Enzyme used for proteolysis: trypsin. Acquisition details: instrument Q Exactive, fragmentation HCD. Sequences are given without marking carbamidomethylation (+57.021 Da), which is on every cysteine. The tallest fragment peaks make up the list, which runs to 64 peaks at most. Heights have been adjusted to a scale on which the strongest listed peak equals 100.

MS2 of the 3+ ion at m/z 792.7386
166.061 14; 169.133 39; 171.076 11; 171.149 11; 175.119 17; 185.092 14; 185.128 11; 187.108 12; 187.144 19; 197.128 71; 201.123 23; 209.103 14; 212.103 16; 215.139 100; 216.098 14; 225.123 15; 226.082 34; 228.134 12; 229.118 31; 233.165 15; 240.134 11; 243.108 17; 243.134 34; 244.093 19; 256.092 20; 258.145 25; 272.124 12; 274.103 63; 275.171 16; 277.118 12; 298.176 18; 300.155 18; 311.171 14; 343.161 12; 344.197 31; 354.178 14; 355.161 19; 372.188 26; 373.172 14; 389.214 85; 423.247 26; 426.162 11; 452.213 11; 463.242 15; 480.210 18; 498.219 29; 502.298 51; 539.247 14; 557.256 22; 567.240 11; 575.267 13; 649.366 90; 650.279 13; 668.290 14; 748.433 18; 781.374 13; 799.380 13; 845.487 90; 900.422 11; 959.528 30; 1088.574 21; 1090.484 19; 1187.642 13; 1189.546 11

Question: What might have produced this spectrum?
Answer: EIN(deam)GTSTITGDVVENPVFINQK - 0.95

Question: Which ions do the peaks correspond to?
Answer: 169.13 [int PV-CO] | 197.13 [int PV] | 201.12 [int IN(deam)-CO] | 212.10 [int NP] | 215.14 [a2] | 216.10 [int EN-CO] | 225.12 [b2-H2O] | 226.08 [int EN-H2O] | 228.13 [int IN] | 229.12 [int IN(deam)] | 243.11 [int NQ] | 243.13 [b2] | 244.09 [int EN] | 256.09 [int N(deam)GT-H2O] | 258.15 [y2-NH3] | 272.12 [int GDV] | 274.10 [int N(deam)GT] | 275.17 [y2] | 311.17 [int NPV] | 343.16 [int VEN] | 344.20 [int PVF] | 372.19 [y3-NH3] | 373.17 [int TGDV] | 389.21 [y3] | 423.25 [y7++] | 498.22 [b5-H2O] | 502.30 [y4] | 649.37 [y5] | 748.43 [y6] | 799.38 [b8-H2O] | 845.49 [y7] | 900.42 [b9-H2O] | 959.53 [y8] | 1088.57 [y9] | 1090.48 [b11] | 1187.64 [y10] | 1189.55 [b12]

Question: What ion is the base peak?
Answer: At m/z 215.139: a2, corresponding to the first 2 residues (EI), charge 1+, minus CO.

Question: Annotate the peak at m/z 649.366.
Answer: Assignment for m/z 649.366: y5, i.e. the last 5 residues (FINQK), charge 1+.

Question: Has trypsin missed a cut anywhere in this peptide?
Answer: Zero missed sites.

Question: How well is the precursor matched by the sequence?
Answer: The m/z should be 792.7358 in theory, so the error is +3.5 ppm.